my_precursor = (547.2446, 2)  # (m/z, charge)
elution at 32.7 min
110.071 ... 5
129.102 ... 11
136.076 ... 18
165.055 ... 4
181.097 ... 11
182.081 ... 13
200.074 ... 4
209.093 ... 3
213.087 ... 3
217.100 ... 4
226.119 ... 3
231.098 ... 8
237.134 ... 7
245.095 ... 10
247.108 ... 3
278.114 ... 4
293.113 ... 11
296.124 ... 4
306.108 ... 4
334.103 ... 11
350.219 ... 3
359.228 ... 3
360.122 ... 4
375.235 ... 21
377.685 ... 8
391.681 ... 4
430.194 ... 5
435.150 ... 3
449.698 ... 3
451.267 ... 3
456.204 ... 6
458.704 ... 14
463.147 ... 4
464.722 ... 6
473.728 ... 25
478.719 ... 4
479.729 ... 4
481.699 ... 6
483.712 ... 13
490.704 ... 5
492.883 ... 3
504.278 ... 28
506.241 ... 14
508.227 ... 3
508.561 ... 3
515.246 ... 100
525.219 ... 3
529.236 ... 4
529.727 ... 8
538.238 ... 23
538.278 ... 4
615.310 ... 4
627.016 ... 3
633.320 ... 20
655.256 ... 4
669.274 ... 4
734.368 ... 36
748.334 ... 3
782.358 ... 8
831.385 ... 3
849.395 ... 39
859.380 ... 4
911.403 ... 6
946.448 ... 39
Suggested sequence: M(+15.99)PDTEESRL
Assignment confidence: very strong
PTMs: oxidation on M1
Backbone bonds with an ion: 7 of 8
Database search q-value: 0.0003
Protein: Rho guanine nucleotide exchange factor TIAM1 (TIAM1, Q13009)
Ions assigned: 181.097 = b2-CH4SO | 213.087 = internal PD | 217.100 = a2 | 231.098 = internal TE | 245.095 = b2 | 296.124 = b3-CH4SO | 360.122 = b3 | 375.235 = y3 | 464.722 = y8-H2O 2+ | 473.728 = y8 2+ | 481.699 = b8 2+ | 504.278 = y4 | 515.246 = prec-CH4SO 2+ | 538.238 = prec-H2O 2+ | 615.310 = y5-H2O | 633.320 = y5 | 655.256 = b6-CH4SO | 734.368 = y6 | 831.385 = y7-H2O | 849.395 = y7 | 946.448 = y8
Looks chimeric with: YSHHSGLEY/2 at m/z 546.74, with 182.081 = y1 | 525.219 = b4 | 669.274 = b6 | 782.358 = b7 | 911.403 = b8

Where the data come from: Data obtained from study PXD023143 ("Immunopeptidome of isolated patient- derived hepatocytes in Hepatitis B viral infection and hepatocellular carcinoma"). Source organism: Homo sapiens. Conditions of this sample: extract: HLA-I bound peptides (immunoprecipitation). Digestion: none; peptides measured without protease treatment. Mass spectrometer: Orbitrap Fusion Lumos. Fragmentation method: HCD.